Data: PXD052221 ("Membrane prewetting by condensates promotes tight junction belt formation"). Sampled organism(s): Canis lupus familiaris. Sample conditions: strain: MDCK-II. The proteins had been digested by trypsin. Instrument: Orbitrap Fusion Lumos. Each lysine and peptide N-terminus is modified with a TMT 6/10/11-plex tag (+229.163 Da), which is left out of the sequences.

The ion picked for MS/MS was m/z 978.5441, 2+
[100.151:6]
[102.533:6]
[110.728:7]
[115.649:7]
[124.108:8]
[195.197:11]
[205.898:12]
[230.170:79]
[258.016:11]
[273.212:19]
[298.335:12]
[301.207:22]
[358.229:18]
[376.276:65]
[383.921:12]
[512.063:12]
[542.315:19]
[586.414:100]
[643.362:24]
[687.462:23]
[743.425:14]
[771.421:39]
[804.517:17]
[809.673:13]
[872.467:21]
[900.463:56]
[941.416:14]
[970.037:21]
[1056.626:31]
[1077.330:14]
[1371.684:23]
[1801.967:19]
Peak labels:
586.414	y3
230.170	tag ion
376.276	y1
900.463	b7
771.421	b6
1056.626	y8
643.362	b5
687.462	y4
301.207	b1
970.037	precursor-NH3 2+
872.467	a7
542.315	b4
273.212	a1
358.229	b2
743.425	a6
Proposed sequence: AGPSTQEPGSQTPLK (0.99)